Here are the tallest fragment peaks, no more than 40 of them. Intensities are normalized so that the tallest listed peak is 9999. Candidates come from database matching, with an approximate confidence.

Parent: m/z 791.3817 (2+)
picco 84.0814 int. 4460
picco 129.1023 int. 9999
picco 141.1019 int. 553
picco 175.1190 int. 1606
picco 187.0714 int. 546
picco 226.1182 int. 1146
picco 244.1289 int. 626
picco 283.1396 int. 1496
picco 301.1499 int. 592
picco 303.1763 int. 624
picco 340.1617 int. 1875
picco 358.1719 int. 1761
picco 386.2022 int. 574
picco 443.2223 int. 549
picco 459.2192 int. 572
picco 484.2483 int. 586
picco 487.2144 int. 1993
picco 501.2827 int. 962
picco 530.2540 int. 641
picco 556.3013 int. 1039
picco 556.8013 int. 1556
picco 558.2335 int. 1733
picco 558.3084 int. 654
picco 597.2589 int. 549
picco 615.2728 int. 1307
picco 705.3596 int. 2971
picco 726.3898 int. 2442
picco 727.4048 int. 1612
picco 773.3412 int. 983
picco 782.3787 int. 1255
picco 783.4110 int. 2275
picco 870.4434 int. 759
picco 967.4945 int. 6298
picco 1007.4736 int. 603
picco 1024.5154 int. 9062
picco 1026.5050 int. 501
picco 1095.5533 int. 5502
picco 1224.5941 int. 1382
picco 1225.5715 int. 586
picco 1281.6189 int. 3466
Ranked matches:
1. GDKGEAGPSGPAGPTGAR 99%
Molecular formula: C64H104N22O25 | Precursor mass error: -3.4 ppm | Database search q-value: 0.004 | Specificity: one end was not made by the enzyme
Matched peaks:
imm(K-NH3) 84.0814
y1 175.1190
internal GE 187.0714
internal AGP 226.1182
internal DK 244.1289
b3-H2O 283.1396
b3 301.1499
y3 303.1763
b4-H2O 340.1617
b4 358.1719
internal KGEA 386.2022
a5 459.2192
y11^2+ 484.2483
b5 487.2144
y5 501.2827
b7-H2O 597.2589
b7 615.2728
y16^2+ 705.3596
y8 726.3898
parent-H2O^2+ 782.3787
y9 783.4110
y10 870.4434
y11 967.4945
y12 1024.5154
y13 1095.5533
y14 1224.5941
y15 1281.6189

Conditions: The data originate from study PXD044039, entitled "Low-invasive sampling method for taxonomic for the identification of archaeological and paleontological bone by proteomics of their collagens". The protease here was trypsin. Tandem mass spectra were obtained on Q Exactive Plus.